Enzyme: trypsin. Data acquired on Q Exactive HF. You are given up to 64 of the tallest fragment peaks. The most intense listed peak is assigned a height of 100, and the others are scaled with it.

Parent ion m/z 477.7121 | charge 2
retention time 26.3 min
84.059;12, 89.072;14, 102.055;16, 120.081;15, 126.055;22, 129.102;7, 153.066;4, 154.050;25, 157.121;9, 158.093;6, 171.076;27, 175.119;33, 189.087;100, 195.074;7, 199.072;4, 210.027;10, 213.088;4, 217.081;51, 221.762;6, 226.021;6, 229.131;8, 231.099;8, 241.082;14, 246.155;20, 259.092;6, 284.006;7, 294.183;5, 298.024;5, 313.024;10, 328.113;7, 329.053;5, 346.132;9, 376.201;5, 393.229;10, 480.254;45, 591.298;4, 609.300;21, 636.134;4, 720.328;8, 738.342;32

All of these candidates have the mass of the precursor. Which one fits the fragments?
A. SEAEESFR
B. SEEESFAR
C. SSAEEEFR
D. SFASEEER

Option B: SEEESFAR.

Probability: 99%
Explained peaks:
imm E	102.06
imm F	120.08
y1-NH3	158.09
y1	175.12
a2	189.09
b2-H2O	199.07
b2	217.08
y2-NH3	229.13
EE-CO internal	231.10
EE-H2O internal	241.08
y2	246.16
EE internal	259.09
b3-H2O	328.11
y3-NH3	376.20
y3	393.23
y4	480.25
y5-H2O	591.30
y5	609.30
y6-H2O	720.33
y6	738.34